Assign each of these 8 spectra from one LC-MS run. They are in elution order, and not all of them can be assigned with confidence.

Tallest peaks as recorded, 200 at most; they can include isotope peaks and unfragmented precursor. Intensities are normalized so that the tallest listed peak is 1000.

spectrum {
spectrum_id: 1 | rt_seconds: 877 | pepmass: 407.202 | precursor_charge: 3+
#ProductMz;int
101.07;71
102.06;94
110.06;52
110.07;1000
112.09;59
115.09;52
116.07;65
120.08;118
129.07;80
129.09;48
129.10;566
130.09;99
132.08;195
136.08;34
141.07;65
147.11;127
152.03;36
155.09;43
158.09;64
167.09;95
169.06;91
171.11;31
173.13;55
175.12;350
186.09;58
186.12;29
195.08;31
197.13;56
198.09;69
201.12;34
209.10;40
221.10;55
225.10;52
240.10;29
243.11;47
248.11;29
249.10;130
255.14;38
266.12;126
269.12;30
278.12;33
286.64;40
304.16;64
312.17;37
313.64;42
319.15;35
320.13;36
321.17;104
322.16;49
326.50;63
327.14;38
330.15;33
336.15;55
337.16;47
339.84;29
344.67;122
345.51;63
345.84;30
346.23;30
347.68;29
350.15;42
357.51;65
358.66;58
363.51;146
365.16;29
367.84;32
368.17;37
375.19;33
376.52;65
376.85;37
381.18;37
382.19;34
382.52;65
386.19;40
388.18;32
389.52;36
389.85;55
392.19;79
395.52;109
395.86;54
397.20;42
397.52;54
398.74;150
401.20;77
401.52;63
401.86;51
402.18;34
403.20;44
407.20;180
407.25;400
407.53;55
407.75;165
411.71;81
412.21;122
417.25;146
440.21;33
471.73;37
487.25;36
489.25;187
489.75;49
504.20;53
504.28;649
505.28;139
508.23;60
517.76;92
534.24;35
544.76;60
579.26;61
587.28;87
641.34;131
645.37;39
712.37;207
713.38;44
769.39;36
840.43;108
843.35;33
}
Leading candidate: GQH[+57.0215]QAHSLER
Assignment confidence: 35%
Not ruled out: [+57.0215]-GQHQAHSLER [35%]; something else [30%]
These differ only in where the modification sits.
Peak identities, taking the likeliest candidate:
110.07 → immonium H
504.28 → y4
175.12 → y1
712.37 → y6
417.25 → y3
505.28 → y4 iso1
641.34 → y5
412.21 → y7-NH3++
840.43 → y7
321.17 → y5++
102.06 → immonium E
517.76 → y8++
169.06 → b2-NH3
411.71 → y7-H2O++
401.20 → precursor-H2O+++
101.07 → immonium Q
304.16 → y2
158.09 → a2
345.51 → y8+++
401.52 → precursor-NH3+++
579.26 → b5
508.23 → b4
112.09 → immonium R-NH3
358.66 → b6++
186.09 → b2
173.13 → internal-SL-CO
225.10 → internal-HS
337.16 → internal-QAH
713.38 → y6 iso1
350.15 → b6-NH3++
209.10 → internal-AH
312.17 → y5-H2O++
487.25 → y4-NH3
201.12 → internal-SL
402.18 → b7++
347.68 → y6-H2O++

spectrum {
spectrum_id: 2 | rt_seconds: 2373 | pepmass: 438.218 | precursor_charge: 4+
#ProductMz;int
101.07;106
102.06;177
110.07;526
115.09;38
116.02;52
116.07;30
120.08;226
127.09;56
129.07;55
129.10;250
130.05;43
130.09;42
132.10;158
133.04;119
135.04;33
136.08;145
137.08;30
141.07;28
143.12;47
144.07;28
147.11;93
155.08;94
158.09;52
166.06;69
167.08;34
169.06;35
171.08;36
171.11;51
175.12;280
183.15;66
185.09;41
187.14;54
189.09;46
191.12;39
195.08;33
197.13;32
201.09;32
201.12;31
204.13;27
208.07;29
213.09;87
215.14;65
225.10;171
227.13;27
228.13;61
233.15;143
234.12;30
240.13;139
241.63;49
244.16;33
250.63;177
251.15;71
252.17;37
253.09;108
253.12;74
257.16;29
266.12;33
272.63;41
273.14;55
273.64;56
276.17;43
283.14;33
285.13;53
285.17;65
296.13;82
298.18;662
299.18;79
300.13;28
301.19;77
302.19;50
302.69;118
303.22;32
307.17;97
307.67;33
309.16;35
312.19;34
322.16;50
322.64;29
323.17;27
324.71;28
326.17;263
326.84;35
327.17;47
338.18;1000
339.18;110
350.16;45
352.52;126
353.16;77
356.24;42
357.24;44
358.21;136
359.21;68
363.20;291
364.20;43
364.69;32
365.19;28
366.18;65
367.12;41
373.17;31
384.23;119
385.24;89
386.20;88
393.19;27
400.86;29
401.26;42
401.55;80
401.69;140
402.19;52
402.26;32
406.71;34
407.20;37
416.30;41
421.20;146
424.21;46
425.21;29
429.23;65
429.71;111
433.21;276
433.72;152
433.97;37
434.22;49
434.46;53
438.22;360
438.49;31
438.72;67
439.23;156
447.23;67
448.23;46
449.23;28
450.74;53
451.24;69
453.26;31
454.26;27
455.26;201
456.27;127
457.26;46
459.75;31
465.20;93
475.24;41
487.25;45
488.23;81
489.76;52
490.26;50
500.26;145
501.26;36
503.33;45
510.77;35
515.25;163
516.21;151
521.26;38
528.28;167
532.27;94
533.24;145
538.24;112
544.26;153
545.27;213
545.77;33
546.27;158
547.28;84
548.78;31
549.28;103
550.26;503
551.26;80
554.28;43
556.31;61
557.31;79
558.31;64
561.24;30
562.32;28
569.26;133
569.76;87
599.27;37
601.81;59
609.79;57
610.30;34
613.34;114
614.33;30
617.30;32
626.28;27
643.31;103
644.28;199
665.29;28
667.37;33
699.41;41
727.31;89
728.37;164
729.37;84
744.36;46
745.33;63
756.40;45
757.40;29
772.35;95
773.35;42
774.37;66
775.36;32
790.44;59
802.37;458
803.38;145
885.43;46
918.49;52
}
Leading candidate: KSEDSHFFSAIHSTR via the M+1 peak
Assignment confidence: 90%
Peak identities:
338.18 → internal-IHS
298.18 → y5-H2O++
110.07 → immonium H
802.37 → y14-NH3++
363.20 → y3
175.12 → y1
120.08 → immonium F
102.06 → immonium E
250.63 → y4++
500.26 → y4
533.24 → b9++
613.34 → y5
339.18 → internal-IHS iso1
307.17 → y5++
401.55 → y10+++
451.24 → y8-NH3++
601.81 → y10++
450.74 → y8-H2O++
158.09 → y1-NH3
918.49 → y8
241.63 → y4-H2O++
276.17 → y2
364.20 → y3 iso1
501.26 → y4 iso1
307.67 → y5++ iso1

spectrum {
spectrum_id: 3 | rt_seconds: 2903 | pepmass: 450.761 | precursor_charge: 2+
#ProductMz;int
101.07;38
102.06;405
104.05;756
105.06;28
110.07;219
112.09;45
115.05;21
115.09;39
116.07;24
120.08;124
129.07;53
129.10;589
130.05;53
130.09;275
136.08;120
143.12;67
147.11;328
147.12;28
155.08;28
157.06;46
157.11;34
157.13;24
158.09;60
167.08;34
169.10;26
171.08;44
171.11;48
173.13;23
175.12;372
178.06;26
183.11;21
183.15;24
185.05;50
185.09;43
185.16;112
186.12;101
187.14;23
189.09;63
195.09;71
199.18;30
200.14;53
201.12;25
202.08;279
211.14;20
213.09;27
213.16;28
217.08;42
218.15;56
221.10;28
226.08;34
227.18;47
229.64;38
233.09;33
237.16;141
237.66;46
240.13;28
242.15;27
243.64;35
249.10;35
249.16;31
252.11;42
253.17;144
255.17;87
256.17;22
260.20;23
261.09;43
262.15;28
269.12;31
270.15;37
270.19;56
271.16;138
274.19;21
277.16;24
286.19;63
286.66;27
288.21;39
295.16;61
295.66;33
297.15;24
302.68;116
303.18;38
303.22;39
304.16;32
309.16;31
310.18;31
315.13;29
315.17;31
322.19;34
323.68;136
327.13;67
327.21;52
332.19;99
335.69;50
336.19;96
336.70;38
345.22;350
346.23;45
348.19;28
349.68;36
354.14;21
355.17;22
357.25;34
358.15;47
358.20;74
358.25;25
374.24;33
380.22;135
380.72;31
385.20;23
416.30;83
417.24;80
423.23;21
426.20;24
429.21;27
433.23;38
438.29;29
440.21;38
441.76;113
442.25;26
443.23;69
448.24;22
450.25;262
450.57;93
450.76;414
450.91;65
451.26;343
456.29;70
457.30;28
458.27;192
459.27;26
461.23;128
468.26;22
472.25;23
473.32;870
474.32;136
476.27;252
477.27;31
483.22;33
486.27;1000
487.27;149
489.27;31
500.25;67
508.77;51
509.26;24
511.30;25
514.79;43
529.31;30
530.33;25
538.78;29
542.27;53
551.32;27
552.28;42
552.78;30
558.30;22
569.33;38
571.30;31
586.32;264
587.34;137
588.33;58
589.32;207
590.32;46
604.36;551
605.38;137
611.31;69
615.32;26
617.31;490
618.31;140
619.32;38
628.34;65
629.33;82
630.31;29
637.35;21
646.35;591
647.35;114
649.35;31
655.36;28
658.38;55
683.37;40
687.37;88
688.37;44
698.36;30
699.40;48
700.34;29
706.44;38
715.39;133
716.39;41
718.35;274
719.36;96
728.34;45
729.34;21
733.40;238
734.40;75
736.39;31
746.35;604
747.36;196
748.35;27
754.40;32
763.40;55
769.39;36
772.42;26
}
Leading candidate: [+27.9949]-LLGKENAK
Assignment confidence: 85%
Not ruled out: something else [15%]
Peak identities:
646.35 → y6
129.10 → y1-H2O
450.76 → precursor++
102.06 → immonium E
451.26 → precursor++ iso1
147.11 → y1
130.09 → y1-NH3
237.16 → b2-H2O
323.68 → y6++
380.22 → y7++
461.23 → y4
647.35 → y6 iso1
441.76 → precursor-H2O++
332.19 → y3
255.17 → b2
629.33 → y6-NH3
443.23 → y4-H2O
628.34 → y6-H2O
218.15 → y2
200.14 → y2-H2O
227.18 → a2
683.37 → b6
569.33 → b5
754.40 → b7
315.17 → y3-NH3
736.39 → b7-H2O
380.72 → y7++ iso1
286.66 → y5-NH3++
551.32 → b5-H2O
201.12 → y2-NH3

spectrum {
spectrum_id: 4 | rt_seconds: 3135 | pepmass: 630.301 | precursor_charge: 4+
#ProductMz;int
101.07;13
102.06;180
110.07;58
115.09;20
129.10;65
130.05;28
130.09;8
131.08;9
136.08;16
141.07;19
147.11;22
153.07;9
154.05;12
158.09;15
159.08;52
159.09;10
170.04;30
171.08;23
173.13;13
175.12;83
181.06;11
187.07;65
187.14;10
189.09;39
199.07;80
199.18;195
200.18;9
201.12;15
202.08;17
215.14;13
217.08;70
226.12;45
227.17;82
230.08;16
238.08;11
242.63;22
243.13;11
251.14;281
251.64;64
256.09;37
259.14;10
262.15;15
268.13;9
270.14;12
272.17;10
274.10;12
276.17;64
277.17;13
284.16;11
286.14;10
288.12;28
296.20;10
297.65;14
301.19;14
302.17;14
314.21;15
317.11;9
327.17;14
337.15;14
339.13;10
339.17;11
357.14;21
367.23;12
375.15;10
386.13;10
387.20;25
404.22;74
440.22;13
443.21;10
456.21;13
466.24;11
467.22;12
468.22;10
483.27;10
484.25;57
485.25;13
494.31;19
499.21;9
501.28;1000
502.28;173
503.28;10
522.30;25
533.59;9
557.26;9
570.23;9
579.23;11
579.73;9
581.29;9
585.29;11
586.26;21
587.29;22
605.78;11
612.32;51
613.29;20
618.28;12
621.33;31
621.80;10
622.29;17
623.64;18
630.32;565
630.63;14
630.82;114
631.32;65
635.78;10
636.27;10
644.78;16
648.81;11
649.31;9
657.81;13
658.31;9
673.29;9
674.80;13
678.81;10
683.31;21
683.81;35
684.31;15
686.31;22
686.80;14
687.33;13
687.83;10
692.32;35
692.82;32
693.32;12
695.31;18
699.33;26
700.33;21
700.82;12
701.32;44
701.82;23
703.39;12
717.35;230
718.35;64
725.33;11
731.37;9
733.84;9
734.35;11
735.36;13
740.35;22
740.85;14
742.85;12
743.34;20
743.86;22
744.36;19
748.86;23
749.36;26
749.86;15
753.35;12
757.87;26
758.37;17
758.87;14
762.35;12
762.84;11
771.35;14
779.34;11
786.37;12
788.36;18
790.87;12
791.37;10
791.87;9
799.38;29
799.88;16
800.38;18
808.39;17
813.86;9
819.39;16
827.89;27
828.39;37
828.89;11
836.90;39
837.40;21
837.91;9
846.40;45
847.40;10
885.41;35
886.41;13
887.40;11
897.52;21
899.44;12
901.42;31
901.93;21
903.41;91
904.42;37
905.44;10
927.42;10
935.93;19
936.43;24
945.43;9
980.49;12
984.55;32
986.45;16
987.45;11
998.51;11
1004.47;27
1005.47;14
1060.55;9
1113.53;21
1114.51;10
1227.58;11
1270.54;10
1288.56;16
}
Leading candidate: IISSH[+15.9949]GC[+57.0215]KVDNSSLTGESEPQTR
Assignment confidence: 70%
Not ruled out: something else [30%]
Peak identities:
501.28 → y4
251.14 → y4++
717.35 → y6
199.18 → a2
102.06 → immonium E
502.28 → y4 iso1
903.41 → y8
175.12 → y1
227.17 → b2
199.07 → internal-ES-H2O
404.22 → y3
217.08 → internal-ES
187.07 → internal-GE
718.35 → y6 iso1
276.17 → y2
251.64 → y4++ iso1
110.07 → immonium H
484.25 → y4-NH3
159.08 → internal-TG
226.12 → internal-PQ
846.40 → y7
701.32 → b13++
189.09 → internal-ES-CO
836.90 → b16++
904.42 → y8 iso1
256.09 → internal-GES-H2O
828.39 → y7-H2O
692.32 → b13-H2O++
885.41 → y8-H2O
692.82 → b13-H2O++ iso1
901.42 → b17++
799.38 → b15-H2O++
288.12 → internal-TGE
1004.47 → y9
827.89 → b16-H2O++
749.36 → b14-NH3++
757.87 → b14++
387.20 → y3-NH3
936.43 → b18-H2O++ iso1
701.82 → b13++ iso1
748.86 → b14-H2O++
242.63 → y4-NH3++
1113.53 → b10
901.93 → b17++ iso1
837.40 → b16++ iso1
613.29 → y5-NH3
935.93 → b18-H2O++
141.07 → internal-TG-H2O
800.38 → b15-H2O++ iso2
808.39 → b15++
202.08 → internal-NS
986.45 → y9-H2O
230.08 → internal-DN
799.88 → b15-H2O++ iso1
314.21 → b3
749.86 → b14-NH3++ iso1
201.12 → internal-IS
158.09 → y1-NH3
327.17 → internal-PQT
302.17 → internal-SLT
771.35 → b7
1005.47 → y9 iso1
101.07 → immonium Q
657.81 → b12++
215.14 → internal-LT
173.13 → internal-IS-CO
277.17 → y2 iso1
456.21 → internal-EPQT
886.41 → y8-H2O iso1
980.49 → b9-H2O
899.44 → b8
693.32 → b13-H2O++ iso2
274.10 → internal-GES
284.16 → internal-SLT-H2O
605.78 → b11-NH3++
998.51 → b9
243.13 → y4-NH3++ iso1
1227.58 → b11
648.81 → b12-H2O++
987.45 → y9-H2O iso1
259.14 → y2-NH3
296.20 → b3-H2O
847.40 → y7 iso1
503.28 → y4 iso2
375.15 → internal-TGES
483.27 → y4-H2O
443.21 → y8-H2O++
187.14 → internal-LT-CO
200.18 → a2 iso1
658.31 → b12++ iso1
131.08 → internal-TG-CO
499.21 → internal-H[+15.9949]GC[+57.0215]K
945.43 → y17-H2O++
837.91 → b16++ iso2
649.31 → b12-H2O++ iso1
317.11 → internal-DNS

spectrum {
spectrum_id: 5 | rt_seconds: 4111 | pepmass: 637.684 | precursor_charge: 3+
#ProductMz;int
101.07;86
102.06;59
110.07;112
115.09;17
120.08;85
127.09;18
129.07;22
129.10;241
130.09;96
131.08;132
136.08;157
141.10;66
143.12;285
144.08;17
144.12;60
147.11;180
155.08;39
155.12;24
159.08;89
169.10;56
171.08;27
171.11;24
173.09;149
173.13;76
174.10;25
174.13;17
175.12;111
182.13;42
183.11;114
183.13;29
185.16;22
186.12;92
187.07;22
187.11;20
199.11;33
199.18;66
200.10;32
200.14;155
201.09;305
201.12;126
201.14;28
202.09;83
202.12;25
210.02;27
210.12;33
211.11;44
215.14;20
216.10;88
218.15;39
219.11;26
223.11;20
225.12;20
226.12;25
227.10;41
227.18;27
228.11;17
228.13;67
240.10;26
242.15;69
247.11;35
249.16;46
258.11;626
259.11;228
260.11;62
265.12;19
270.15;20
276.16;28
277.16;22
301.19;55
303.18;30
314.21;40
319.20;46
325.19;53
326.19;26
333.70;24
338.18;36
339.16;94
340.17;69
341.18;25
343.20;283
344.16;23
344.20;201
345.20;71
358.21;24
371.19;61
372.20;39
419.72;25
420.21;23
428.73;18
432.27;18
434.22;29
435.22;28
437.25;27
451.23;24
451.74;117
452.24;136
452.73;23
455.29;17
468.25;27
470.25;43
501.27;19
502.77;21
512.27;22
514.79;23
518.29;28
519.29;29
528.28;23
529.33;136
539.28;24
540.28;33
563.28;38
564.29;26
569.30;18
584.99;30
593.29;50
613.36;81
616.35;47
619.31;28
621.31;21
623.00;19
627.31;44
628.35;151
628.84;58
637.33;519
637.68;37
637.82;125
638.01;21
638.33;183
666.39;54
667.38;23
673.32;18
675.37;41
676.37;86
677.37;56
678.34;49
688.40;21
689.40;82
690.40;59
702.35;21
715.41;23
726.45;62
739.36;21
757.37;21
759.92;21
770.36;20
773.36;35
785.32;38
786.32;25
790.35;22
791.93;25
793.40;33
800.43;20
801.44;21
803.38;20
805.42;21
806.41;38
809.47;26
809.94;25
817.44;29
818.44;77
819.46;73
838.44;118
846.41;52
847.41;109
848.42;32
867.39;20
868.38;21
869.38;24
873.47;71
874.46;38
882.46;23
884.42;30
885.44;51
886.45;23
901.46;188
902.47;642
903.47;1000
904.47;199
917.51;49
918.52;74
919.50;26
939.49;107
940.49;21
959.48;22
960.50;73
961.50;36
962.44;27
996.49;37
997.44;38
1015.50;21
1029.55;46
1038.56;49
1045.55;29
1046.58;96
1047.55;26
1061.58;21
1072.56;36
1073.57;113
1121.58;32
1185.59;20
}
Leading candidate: SAGIK[+57.0215]VIM[+15.9949]VTGDHPITAK
Assignment confidence: 65%
Not ruled out: [+57.0215]-SAGIKVIM[+15.9949]VTGDHPITAK [10%]; something else [25%]
These differ only in where the modification sits.
Peak identities, taking the likeliest candidate:
129.10 → y1-H2O
147.11 → y1
200.14 → y2-H2O
529.33 → y5
131.08 → a2
201.12 → y2-NH3
838.44 → y8
110.07 → immonium H
939.49 → y9
130.09 → y1-NH3
159.08 → b2
216.10 → b3
613.36 → b6
726.45 → b7
301.19 → y3-H2O
666.39 → y6
325.19 → y6-NH3++
593.29 → y11++
1038.56 → y10
616.35 → precursor-CH4SO+++
319.20 → y3
470.25 → y9++
218.15 → y2
584.99 → y16+++
201.14 → y2-H2O iso1
437.25 → b8++
419.72 → y8++
791.93 → y14++
202.12 → y2-NH3 iso1
333.70 → y6++
940.49 → y9 iso1
1185.59 → y11
428.73 → b8-NH3++

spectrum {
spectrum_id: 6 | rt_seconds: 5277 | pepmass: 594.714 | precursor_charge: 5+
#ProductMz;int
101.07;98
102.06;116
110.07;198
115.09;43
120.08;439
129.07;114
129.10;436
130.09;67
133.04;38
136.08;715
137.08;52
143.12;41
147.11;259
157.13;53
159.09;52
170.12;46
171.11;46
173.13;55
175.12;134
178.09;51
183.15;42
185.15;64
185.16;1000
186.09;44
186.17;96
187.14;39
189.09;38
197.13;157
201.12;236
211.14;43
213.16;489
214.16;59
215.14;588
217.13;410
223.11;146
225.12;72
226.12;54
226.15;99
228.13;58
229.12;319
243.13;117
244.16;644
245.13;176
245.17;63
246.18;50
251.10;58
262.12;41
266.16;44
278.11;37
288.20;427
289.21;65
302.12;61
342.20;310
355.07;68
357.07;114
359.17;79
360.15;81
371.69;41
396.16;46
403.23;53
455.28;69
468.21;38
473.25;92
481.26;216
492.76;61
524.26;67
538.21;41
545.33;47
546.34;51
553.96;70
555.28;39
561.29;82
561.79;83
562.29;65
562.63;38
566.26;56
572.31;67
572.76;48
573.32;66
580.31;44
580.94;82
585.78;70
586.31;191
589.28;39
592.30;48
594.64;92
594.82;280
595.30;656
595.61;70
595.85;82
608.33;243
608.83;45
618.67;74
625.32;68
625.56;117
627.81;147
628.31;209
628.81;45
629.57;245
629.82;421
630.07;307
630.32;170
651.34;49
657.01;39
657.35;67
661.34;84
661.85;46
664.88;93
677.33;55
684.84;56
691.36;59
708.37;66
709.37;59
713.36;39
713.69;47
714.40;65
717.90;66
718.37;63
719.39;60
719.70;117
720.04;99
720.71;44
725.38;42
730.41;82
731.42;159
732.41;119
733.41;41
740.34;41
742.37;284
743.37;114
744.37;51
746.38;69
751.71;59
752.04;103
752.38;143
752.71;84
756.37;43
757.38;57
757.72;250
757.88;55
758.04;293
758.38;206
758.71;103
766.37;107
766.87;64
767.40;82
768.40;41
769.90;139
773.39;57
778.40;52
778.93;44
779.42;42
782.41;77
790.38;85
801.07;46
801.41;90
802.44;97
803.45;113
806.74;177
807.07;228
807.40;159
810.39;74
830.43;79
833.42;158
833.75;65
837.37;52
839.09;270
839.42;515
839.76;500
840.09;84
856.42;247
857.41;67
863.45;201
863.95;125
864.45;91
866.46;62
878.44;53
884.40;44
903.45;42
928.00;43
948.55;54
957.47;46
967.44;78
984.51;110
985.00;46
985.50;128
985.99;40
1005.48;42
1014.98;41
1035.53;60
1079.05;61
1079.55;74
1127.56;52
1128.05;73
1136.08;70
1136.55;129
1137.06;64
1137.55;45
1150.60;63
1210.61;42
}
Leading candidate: IVEIPFNSTN[+0.9840]KYQLSIHKNPNASEPK
Assignment confidence: 80%
Not ruled out: IVEIPFNSTNKYQ[+0.9840]LSIHKNPNASEPK [15%]
These differ only in where the modification sits.
Peak identities, taking the likeliest candidate:
185.16 → a2
136.08 → immonium Y
244.16 → y2
839.42 → y22+++ iso1
839.76 → y22+++ iso2
213.16 → b2
120.08 → immonium F
129.10 → y1-H2O
342.20 → b3
742.37 → y7
839.09 → y22+++
147.11 → y1
757.72 → y20+++
856.42 → y8
807.07 → y21+++ iso1
863.45 → y15++
110.07 → immonium H
806.74 → y21+++
807.40 → y21+++ iso2
985.50 → y9 iso1
863.95 → y15++ iso1
719.70 → y19+++
102.06 → immonium E
743.37 → y7 iso1
984.51 → y9
720.04 → y19+++ iso1
226.15 → y2-H2O
101.07 → immonium Q
186.17 → a2 iso1
864.45 → y15++ iso2
661.34 → y12++
840.09 → y22+++ iso3
561.79 → y10++ iso1
561.29 → y10++
359.17 → internal-PFN
1079.55 → y19++ iso1
618.67 → y16+++
1136.08 → y20++
455.28 → b4
130.09 → y1-NH3
657.35 → y17+++ iso1
717.90 → y13++
562.29 → y10++ iso2
245.17 → y2 iso1
866.46 → b23+++
492.76 → y9++
1079.05 → y19++
1035.53 → y18++
214.16 → b2 iso1
137.08 → immonium Y iso1
1127.56 → y20-NH3++
744.37 → y7 iso2
371.69 → y7++
657.01 → y17+++

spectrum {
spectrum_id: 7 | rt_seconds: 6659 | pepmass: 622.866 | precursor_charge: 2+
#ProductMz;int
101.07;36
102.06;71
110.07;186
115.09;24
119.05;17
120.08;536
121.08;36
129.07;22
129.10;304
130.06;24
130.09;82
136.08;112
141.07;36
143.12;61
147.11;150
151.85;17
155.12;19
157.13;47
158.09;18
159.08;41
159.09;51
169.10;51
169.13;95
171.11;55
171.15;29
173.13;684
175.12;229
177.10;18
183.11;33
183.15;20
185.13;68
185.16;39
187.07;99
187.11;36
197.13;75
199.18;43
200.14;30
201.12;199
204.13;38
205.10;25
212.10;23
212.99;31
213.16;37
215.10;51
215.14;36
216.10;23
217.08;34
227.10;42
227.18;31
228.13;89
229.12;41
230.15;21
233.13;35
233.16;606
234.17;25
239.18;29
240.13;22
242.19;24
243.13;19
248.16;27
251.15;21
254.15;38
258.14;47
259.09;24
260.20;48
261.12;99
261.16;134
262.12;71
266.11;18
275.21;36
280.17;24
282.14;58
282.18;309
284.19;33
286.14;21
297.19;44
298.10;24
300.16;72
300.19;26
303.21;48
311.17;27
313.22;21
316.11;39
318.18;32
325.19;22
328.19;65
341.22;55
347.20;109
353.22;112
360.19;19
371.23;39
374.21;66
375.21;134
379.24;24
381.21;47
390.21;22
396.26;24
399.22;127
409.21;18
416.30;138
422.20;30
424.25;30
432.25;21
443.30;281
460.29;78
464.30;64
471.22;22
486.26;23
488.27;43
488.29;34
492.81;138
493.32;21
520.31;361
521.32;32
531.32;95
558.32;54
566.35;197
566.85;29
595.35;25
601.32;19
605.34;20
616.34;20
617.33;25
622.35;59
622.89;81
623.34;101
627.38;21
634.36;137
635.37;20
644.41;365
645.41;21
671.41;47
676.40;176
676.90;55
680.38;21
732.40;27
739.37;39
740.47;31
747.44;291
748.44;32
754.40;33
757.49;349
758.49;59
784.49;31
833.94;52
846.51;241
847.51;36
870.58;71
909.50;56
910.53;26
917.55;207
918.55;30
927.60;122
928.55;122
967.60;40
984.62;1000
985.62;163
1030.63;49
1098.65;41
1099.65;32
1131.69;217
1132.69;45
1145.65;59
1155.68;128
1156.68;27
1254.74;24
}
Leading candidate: VS[+27.9949]LAVLNPYIK
Assignment confidence: 75%
Not ruled out: [+27.9949]-VSLAVLNPYIK [15%]
These differ only in where the modification sits.
Peak identities, taking the likeliest candidate:
520.31 → y4
129.10 → y1-H2O
747.44 → y6
846.51 → y7
917.55 → y8
147.11 → y1
634.36 → y5
399.22 → b4
136.08 → immonium Y
130.09 → y1-NH3
328.19 → b3
1145.65 → y10
215.10 → b2
1030.63 → y9
260.20 → y2
381.21 → b4-H2O
371.23 → a4
847.51 → y7 iso1
187.11 → a2
521.32 → y4 iso1
748.44 → y6 iso1
918.55 → y8 iso1
300.19 → a3
617.33 → y5-NH3
242.19 → y2-H2O

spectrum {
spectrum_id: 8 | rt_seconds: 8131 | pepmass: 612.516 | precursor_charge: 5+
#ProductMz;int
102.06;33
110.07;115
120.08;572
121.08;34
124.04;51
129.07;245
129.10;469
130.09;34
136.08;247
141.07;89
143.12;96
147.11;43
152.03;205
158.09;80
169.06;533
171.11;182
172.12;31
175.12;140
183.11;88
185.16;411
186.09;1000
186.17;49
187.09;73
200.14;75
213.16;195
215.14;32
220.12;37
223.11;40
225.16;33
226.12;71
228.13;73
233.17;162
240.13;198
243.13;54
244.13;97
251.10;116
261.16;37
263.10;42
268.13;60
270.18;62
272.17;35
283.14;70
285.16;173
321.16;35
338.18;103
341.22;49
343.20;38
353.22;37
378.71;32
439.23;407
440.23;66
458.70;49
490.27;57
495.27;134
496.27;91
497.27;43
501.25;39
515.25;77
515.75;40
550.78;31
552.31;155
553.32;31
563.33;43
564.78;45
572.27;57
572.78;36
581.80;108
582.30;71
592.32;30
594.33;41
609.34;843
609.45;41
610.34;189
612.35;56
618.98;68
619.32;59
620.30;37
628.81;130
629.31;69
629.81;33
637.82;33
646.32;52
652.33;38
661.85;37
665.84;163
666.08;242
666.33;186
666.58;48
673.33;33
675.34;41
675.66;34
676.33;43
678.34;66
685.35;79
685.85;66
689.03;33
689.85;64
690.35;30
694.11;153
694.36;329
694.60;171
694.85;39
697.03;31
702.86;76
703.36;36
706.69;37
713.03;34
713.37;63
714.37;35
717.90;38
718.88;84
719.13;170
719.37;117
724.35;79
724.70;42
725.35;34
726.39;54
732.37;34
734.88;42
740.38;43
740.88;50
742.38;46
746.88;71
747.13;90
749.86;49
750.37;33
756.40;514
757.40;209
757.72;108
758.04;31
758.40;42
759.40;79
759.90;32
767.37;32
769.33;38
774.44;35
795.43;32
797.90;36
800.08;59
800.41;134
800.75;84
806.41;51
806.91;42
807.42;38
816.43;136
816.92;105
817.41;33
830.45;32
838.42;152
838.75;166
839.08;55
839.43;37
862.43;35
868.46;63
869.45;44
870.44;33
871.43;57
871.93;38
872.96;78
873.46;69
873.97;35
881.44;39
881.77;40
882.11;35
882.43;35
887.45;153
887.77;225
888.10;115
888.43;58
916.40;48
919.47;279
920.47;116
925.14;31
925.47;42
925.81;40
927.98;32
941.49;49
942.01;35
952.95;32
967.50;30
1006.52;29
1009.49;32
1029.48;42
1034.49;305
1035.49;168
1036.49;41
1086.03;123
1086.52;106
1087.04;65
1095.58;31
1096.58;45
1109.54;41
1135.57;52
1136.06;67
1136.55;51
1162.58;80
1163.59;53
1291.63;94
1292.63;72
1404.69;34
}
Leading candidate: GQVLFDKVC[+57.0215]EHLNLLEKDYFGLTYR via the M+1 peak
Assignment confidence: 99%
Peak identities:
186.09 → b2
609.34 → y5
120.08 → immonium F
169.06 → b2-NH3
756.40 → y6
185.16 → internal-VL-CO
439.23 → y3
694.36 → y11-NH3++
1034.49 → y8
919.47 → y7
136.08 → immonium Y
757.40 → y6 iso1
213.16 → internal-VL
610.34 → y5 iso1
171.11 → internal-GL
285.16 → b3
1035.49 → y8 iso1
838.75 → y20+++ iso1
233.17 → internal-LF-CO
552.31 → y4
887.45 → y21+++
838.42 → y20+++
175.12 → y1
816.43 → y13++
800.41 → y19+++ iso1
1086.03 → y17++
920.47 → y7 iso1
110.07 → immonium H
581.80 → y9++
338.18 → y2
244.13 → internal-DK
143.12 → internal-GL-CO
1291.63 → y10
800.75 → y19+++ iso2
1162.58 → y9
158.09 → a2
724.35 → y17+++
759.40 → y12++
872.96 → y14++
702.86 → y11++
200.14 → internal-QV-CO
187.09 → b2 iso1
228.13 → internal-QV
1292.63 → y10 iso1
582.30 → y9++ iso1
873.46 → y14++ iso1
1136.06 → y18++ iso1
440.23 → y3 iso1
268.13 → b3-NH3
800.08 → y19+++
490.27 → internal-FDKV
243.13 → internal-LE
1163.59 → y9 iso1
1135.57 → y18++
646.32 → y10++
341.22 → internal-QVL
941.49 → y15++
186.17 → internal-VL-CO iso1
263.10 → internal-FD
925.47 → y22+++ iso1
1036.49 → y8 iso2
925.81 → y22+++ iso2
694.85 → y11-NH3++ iso1
343.20 → internal-DKV
220.12 → y3++
261.16 → internal-LF
703.36 → y11++ iso1
321.16 → y2-NH3
873.97 → y14++ iso2
121.08 → immonium F iso1
102.06 → immonium E
759.90 → y12++ iso1
378.71 → y6++
215.14 → internal-LT
172.12 → internal-GL iso1
553.32 → y4 iso1
925.14 → y22+++

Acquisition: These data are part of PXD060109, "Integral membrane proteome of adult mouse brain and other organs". Sample: Mus musculus. Experimental condition: genotype: wild type; material: forebrain; extract: integral membrane fraction (carbonate-extracted); time: adult. Proteins were proteolysed with trypsin.